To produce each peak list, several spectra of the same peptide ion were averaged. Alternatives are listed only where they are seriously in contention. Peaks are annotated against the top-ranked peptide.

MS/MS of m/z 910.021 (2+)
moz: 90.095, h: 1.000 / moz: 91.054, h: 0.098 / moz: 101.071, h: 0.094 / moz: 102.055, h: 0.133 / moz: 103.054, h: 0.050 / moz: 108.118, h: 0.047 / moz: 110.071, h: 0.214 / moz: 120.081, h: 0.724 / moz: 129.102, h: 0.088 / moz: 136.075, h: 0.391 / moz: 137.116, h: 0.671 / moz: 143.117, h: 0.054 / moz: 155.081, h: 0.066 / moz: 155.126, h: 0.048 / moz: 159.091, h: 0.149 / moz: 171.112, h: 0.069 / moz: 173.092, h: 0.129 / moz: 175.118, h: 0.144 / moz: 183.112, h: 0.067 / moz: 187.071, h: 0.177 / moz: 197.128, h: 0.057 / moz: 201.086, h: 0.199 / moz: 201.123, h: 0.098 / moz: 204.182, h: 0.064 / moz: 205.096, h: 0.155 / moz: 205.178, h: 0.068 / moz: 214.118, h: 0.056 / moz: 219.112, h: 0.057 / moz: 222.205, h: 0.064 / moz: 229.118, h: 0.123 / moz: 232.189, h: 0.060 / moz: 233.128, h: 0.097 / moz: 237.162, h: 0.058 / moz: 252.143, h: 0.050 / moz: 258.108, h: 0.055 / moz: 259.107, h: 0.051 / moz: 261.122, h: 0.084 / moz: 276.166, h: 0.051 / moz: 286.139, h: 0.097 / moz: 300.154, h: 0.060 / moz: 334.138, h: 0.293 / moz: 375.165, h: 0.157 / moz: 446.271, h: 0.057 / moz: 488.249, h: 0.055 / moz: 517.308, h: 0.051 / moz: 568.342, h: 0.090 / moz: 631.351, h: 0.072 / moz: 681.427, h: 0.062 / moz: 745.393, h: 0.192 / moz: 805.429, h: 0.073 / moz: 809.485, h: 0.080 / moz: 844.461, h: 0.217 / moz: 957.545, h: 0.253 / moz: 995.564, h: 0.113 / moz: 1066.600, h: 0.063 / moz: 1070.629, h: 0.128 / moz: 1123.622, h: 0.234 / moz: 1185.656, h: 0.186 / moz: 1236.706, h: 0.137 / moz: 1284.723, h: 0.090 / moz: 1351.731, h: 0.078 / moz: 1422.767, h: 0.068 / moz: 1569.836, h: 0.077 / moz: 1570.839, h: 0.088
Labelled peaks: imm. Q (101.071), imm. F (120.081), imm. W (159.091), a2 (222.205), b2-18 (232.189), int. DLG (286.139), int. ADL (300.154), int. FAD (334.138), y5 (568.342), y6 (681.427), y7 (809.485), y8 (995.564), y9 (1066.600), y10 (1123.622), y11 (1236.706), y12 (1351.731), y13 (1422.767), y14 (1569.836), y14 M+1 (1570.839)
Peptide matches:
1. K[Label:13C(6)15N(2)]IFADLGAWQIAQLAR[Label:13C(6)15N(4)] (99%)
Monoisotopic mass: 1818.0271 Da
Backbone bonds with an ion: 10 of 15
From protein: Acetyl-coenzyme A carboxylase carboxyl transferase subunit alpha (accA, P0ABD5)
Position in protein: 53-68
Organism: Escherichia coli
Order taken from the database: K1-I2, A12-R16

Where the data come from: Organism of origin: Escherichia coli. Fragmentation mode: HCD.